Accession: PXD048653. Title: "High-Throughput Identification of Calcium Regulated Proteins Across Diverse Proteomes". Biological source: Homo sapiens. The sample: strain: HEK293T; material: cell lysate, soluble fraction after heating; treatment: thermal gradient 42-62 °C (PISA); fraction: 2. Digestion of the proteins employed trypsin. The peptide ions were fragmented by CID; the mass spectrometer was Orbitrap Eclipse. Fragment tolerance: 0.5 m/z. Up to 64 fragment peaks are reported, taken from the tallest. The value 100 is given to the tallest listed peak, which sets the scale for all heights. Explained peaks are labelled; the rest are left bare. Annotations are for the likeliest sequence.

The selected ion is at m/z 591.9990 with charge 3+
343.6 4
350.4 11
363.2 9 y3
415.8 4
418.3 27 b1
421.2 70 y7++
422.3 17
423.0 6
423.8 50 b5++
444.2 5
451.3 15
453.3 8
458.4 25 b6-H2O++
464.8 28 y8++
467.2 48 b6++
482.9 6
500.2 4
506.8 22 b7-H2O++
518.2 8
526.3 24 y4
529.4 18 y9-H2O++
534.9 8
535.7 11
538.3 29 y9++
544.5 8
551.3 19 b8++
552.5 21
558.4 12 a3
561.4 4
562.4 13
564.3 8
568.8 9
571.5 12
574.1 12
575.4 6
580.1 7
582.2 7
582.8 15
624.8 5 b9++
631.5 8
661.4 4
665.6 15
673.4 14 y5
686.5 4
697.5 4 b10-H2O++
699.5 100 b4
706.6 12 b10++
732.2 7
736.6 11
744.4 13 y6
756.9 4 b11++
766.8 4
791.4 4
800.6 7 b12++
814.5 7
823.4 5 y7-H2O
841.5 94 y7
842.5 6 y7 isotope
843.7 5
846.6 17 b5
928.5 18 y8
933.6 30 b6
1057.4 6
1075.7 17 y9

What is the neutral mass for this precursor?
Result 1772.975 Da; calc: (m/z − 1.00728) × 3.

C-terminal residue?
R, that is, arginine.

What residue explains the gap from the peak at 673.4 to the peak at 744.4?
The residue matching the gap of 71.0 is alanine (A), residue mass 71.0.

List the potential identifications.
1. (tmtpro)-IPAIFSPAFYTSR, secure

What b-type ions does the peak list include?
b1, b4, b5, b6, b8, b9, b10, b11 and b12.

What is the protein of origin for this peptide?
TNF receptor-associated factor 2 (TRAF2, Q12933), residues 373 to 385.